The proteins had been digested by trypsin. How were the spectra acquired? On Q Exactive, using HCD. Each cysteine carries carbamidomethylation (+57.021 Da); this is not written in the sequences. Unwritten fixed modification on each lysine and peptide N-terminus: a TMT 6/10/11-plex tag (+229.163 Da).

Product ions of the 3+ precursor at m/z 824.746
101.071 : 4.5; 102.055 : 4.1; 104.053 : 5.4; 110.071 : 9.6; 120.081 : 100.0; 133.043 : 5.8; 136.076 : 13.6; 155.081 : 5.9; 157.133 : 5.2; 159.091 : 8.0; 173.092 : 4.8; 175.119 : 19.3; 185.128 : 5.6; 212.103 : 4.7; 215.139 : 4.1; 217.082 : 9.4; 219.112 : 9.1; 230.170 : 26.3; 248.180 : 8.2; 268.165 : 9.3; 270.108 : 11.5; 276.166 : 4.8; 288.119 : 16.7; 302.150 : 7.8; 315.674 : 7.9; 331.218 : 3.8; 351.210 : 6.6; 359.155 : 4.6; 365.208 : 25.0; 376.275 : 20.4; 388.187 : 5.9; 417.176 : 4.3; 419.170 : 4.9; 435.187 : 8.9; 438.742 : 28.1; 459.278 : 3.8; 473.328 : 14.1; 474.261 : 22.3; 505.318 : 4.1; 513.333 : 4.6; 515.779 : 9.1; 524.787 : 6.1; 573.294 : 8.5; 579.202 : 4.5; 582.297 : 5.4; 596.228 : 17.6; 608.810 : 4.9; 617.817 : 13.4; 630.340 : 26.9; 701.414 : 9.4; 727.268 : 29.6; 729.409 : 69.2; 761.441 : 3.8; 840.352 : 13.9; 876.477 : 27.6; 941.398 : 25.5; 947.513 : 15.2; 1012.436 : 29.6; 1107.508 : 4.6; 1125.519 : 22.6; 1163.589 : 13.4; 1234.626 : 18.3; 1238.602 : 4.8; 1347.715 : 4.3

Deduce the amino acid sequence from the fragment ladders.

Precursor m/z 824.746 at 3+ works out to 2471.216 Da neutral mass.

y ions in order from the C-terminus, measured from water plus a proton (19.018):
y1 175.119: +156.101 = R
y2 276.166: +101.047 = T
y4 596.228: +320.062 = a mass that would fit C(+57.02) + C(+57.02)
y5 727.268: +131.040 = M
y6 840.352: +113.084 = L/I
y7 941.398: +101.046 = T
y8 1012.436: +71.038 = A
y9 1125.519: +113.083 = L/I
y10 1238.602: +113.083 = L/I
How far from the last y ion to MH+? 1233.62 = a gap (residues unknown)

Start at 1.007 (a proton) and follow the b series from the N-terminus:
b1 331.218: +330.211 = T with the terminal +229.16
b2 459.278: +128.060 = Q
b4 630.340: +171.062 = a mass that would fit G + N
b5 729.409: +99.069 = V
b6 876.477: +147.068 = F
b7 947.513: +71.036 = A
b9 1163.589: +216.076 = a mass that would fit D + T, or E + S
b10 1234.626: +71.037 = A
b11 1347.715: +113.089 = L/I

Sequence with mass gaps: TQ<gap 171.062>VFA<gap 216.076>ALLATLM<gap 320.062>TR. I and L are not distinguished.

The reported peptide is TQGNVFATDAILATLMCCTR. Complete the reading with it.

171.062 = GN (calculated 171.064)
216.076 = TD (calculated 216.075)
320.062 = C[Carbamidomethyl]C[Carbamidomethyl] (calculated 320.061)
Peptide mass: 2471.217 Da (calculated).

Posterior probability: 99%
Ion assignments: 120.081 imm(F), 729.409 b(5)+, 727.268 y(5)+, 1012.436 y(8)+, 876.477 b(6)+, 630.340 b(4)+, 230.170 intact tag, 941.398 y(7)+, 1125.519 y(9)+, 175.119 y(1)+, 1234.626 b(10)+, 596.228 y(4)+, 288.119 int(ATD), 947.513 b(7)+, 840.352 y(6)+, 1163.589 b(9)+, 270.108 int(ATD-H2O), 701.414 a(5)+, 217.082 int(TD), 219.112 int(FA), 435.187 int(FATD), 155.081 int(AT-H2O), 133.043 imm(C(cam)), 185.128 int(AI), 104.053 imm(M), 157.133 int(AI-CO), 419.170 y(3)-NH3+, 276.166 y(2)+, 173.092 int(AT), 1238.602 y(10)+, 359.155 int(ATDA), 1107.508 y(9)-H2O+, 579.202 y(4)-NH3+, 101.071 imm(Q), 1347.715 b(11)+, 215.139 int(TL), 331.218 b(1)+, 459.278 b(2)+